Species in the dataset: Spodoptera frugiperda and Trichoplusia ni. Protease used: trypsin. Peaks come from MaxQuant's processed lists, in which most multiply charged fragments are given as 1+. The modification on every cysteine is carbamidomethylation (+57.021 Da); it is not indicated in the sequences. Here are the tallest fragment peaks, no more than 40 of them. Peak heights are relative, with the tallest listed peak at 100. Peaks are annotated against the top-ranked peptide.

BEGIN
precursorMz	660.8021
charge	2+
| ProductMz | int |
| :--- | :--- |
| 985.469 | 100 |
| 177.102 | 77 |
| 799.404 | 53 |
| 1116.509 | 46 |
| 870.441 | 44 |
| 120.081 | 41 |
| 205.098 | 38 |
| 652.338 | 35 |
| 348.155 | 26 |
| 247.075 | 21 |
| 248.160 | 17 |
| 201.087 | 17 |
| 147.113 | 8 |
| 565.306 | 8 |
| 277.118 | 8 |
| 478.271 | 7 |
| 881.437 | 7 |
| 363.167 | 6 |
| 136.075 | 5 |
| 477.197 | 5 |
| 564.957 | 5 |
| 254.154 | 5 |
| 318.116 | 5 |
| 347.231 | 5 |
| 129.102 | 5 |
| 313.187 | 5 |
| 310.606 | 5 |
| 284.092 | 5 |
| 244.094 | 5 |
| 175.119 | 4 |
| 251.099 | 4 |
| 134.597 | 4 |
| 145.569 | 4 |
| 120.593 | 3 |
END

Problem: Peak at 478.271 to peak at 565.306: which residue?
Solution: A gap of 87.035 fits serine (S), residue mass 87.032.

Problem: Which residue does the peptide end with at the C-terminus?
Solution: Lysine, written K.

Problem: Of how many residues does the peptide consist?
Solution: Peptide length = 12 residues.

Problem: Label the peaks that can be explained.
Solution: {"y1 +K": 147.11, "y2 +T": 248.16, "y3 +V": 347.23, "y4 +M": 478.27, "y5 +S": 565.31, "y6 +S": 652.34, "y7 +F": 799.40, "y8 +A": 870.44, "y9 +D": 985.47, "y10 +M": 1116.51, "b2 +GF": 205.10, "y1-18": 129.10, "a2": 177.10, "int. MD": 247.08, "immonium F": 120.08}

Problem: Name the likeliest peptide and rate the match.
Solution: GFMDAFSSMVTK, 99%

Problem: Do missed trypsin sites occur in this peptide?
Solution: No.

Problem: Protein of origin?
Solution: Mitochondrial thiamine pyrophosphate carrier-like (LOC113497464, A0A7E5VX11, Trichoplusia ni), residues 154 to 165.

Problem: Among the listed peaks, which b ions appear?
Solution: b2.

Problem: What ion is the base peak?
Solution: m/z 985.469 is y9: the last 9 residues (DAFSSMVTK), charge 1+.